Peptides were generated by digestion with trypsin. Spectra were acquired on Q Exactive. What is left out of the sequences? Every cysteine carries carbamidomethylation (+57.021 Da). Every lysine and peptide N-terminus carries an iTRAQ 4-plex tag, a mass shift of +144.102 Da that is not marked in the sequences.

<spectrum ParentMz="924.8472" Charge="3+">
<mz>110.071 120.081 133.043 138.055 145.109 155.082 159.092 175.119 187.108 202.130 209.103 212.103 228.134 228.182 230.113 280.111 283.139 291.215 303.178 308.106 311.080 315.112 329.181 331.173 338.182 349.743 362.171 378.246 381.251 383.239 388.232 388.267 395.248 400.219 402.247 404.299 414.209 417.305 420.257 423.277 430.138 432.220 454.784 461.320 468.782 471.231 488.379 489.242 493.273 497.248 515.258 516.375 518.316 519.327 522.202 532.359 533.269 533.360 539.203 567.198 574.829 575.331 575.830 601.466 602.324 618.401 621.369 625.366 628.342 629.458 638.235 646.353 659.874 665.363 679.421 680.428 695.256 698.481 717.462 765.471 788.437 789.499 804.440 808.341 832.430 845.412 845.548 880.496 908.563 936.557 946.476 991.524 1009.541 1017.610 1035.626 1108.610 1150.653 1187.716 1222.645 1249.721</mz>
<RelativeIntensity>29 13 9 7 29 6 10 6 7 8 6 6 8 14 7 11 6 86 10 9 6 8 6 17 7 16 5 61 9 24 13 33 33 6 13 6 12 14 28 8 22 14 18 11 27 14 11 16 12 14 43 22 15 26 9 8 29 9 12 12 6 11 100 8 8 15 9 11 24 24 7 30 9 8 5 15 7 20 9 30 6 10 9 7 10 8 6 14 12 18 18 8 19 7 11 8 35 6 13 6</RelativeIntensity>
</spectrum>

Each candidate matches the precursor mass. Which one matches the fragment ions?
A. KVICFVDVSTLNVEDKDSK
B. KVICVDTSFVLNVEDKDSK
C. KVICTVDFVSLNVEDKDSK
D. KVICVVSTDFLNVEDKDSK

KVICFVDVSTLNVEDKDSK (A). Matches among the b and y ions: 21 for A, 14 for B, 14 for C and 14 for D.

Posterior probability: 0.99
Identified fragments: 120.08 = immonium F, 133.04 = immonium C(cam), 145.11 = intact tag, 187.11 = int(VS), 228.13 = int(LN), 280.11 = int(CF-CO), 291.22 = y1, 308.11 = int(CF), 329.18 = int(TLN), 362.17 = int(FVD), 378.25 = y2, 383.24 = y4++, 388.23 = int(DK), 395.25 = b4++, 417.31 = b1, 468.78 = b5++, 488.38 = a2, 493.27 = y3, 516.38 = b2, 518.32 = b6++, 522.20 = int(CFVD), 575.83 = b7++, 601.47 = a3, 625.37 = b8++, 629.46 = b3, 659.87 = b9-H2O++, 765.47 = y4, 880.50 = y5, 908.56 = a5, 936.56 = b5, 991.52 = y6-H2O, 1009.54 = y6, 1017.61 = b6-H2O, 1035.63 = b6, 1108.61 = y7, 1150.65 = b7, 1222.65 = y8, 1249.72 = b8